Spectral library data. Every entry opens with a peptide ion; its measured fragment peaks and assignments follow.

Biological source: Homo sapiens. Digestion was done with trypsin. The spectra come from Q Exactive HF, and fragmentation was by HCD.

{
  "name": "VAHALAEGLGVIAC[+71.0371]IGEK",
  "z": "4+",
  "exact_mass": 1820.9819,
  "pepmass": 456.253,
  "peak_list": [[129.102, 32.7, "y1-H2O"], [130.032, 4.6], [130.065, 43.8], [130.085, 12.7, "y1-NH3"], [136.075, 31.9], [143.117, 13.6, "a2"], [147.058, 13.3], [147.112, 21.6, "y1"], [157.133, 7.7], [170.060, 4.0], [171.112, 6.6, "b2"], [175.118, 16.9], [199.180, 15.0], [201.086, 4.0, "int. AE"], [209.102, 5.5, "int. AH"], [213.158, 4.2, "int. VI"], [218.095, 5.5, "int. AC[+71.0371]-CO"], [225.159, 21.9], [243.133, 6.5], [246.090, 13.0, "int. AC[+71.0371]"], [254.149, 6.6], [258.144, 7.4, "y2-H2O"], [260.141, 7.5], [276.155, 4.1, "y2"], [280.138, 6.3, "int. AHA"], [289.162, 4.9], [308.171, 14.2, "b3"], [333.176, 48.5, "y3"], [359.173, 12.5, "int. IAC[+71.0371]"], [375.198, 4.2, "b8++"], [376.193, 21.7], [379.206, 19.9, "b4"], [417.743, 12.7], [432.234, 4.1], [446.258, 41.4, "y4"], [460.250, 4.6, "b10++"], [492.291, 19.9, "b5"], [503.275, 4.1], [516.802, 4.0], [528.212, 4.8], [548.248, 6.4], [556.206, 5.6], [563.328, 15.4, "b6"], [596.279, 5.9], [602.360, 4.2], [619.654, 4.0], [620.302, 59.3, "y5"], [657.353, 12.3], [658.346, 13.1], [663.355, 4.1], [670.784, 4.3], [691.341, 100.0, "y6"], [701.430, 14.9], [731.377, 5.4, "b8-H2O"], [749.391, 57.0, "b8"], [804.423, 32.7, "y7"], [806.418, 6.2], [862.470, 12.5, "b9"], [901.498, 5.5, "b10-H2O"], [919.499, 69.8, "b10"], [921.507, 5.2], [1018.571, 4.6, "b11"], [1089.077, 4.5], [1296.031, 4.7]]
}
P(correct): 99%

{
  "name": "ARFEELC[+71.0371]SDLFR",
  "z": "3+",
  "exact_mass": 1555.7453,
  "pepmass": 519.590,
  "peak_list": [[110.071, 19.1], [120.081, 65.5, "F immonium"], [129.102, 49.5], [130.032, 23.5], [130.064, 14.6], [130.086, 17.8], [136.076, 41.1], [147.059, 34.5], [147.113, 21.0], [157.133, 5.5], [158.092, 5.0, "y1-NH3"], [159.091, 14.3], [159.112, 13.3], [167.055, 12.8], [170.059, 4.7], [173.128, 5.0], [175.119, 40.9, "y1"], [183.149, 23.6], [197.128, 4.8], [201.123, 13.0, "int. DL-CO"], [209.128, 21.2], [211.118, 8.4, "b2-NH3"], [211.144, 9.6], [226.154, 4.9], [229.117, 5.5, "int. DL"], [235.108, 4.6], [237.122, 16.7], [244.165, 14.7], [248.160, 12.3], [249.159, 12.5], [290.146, 14.6], [299.061, 53.6], [305.159, 11.2, "y2-NH3"], [316.149, 4.8, "int. SDL"], [322.187, 11.1, "y2"], [344.977, 11.2], [350.207, 4.5], [359.027, 4.5], [415.036, 5.2], [435.270, 42.9, "y3"], [472.288, 15.4], [476.209, 4.5], [504.255, 26.3, "b4"], [543.325, 5.2], [550.296, 22.7, "y4"], [563.328, 8.6], [577.260, 26.6], [605.303, 26.8, "a5"], [615.303, 5.3], [633.297, 100.0, "b5"], [637.329, 76.1, "y5"], [664.380, 4.5], [673.390, 10.0], [688.338, 15.6], [690.341, 17.9], [700.376, 4.6], [718.394, 16.5], [728.378, 11.4], [729.406, 11.0], [746.382, 44.9, "b6"], [763.443, 22.4], [811.371, 33.6, "y6"], [815.410, 9.6], [1098.620, 8.4]]
}
P(correct): 99%

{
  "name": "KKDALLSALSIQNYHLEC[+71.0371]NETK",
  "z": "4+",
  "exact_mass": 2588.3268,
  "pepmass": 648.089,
  "peak_list": [[183.148, 16.1], [185.127, 16.6], [199.180, 24.9], [201.123, 48.4], [207.112, 44.8], [233.127, 14.8], [240.133, 16.2], [244.164, 14.6], [248.160, 36.4, "y2"], [272.161, 16.1, "int. LSA"], [300.155, 14.9, "int. DAL"], [317.189, 32.1], [321.218, 36.1], [331.186, 23.0], [398.720, 35.3], [491.257, 25.5], [543.265, 14.8], [548.279, 19.6], [556.344, 36.1, "b5"], [585.314, 23.1], [588.271, 29.9], [607.745, 15.9], [619.237, 23.9], [624.759, 18.2], [625.758, 39.1], [643.371, 20.4], [661.374, 40.6], [665.290, 28.9, "y5"], [666.305, 14.9], [669.427, 28.9, "b6"], [711.342, 20.2], [714.416, 26.1], [716.320, 26.6, "y11-H2O++"], [716.813, 41.2, "y11-NH3++"], [720.832, 20.1], [725.324, 24.5, "y11++"], [743.352, 13.9], [756.461, 15.5, "b7"], [760.438, 36.0], [761.421, 19.1], [768.332, 16.1], [781.864, 28.1, "y12++"], [792.433, 16.5], [794.327, 38.9, "y6"], [795.343, 14.7], [805.313, 77.1], [816.872, 18.2, "y13-NH3++"], [824.437, 38.0], [825.379, 73.4, "y13++"], [827.494, 62.4, "b8"], [841.903, 27.2], [843.474, 15.1], [881.920, 37.3, "y14++"], [890.425, 100.0], [907.417, 37.8, "y7"], [919.357, 45.3], [937.523, 15.2], [1020.401, 70.1], [1032.557, 22.0], [1044.477, 47.2, "y8"], [1119.480, 39.2], [1207.539, 18.3, "y9"], [1289.575, 26.4], [1321.568, 26.8]]
}
P(correct): 99%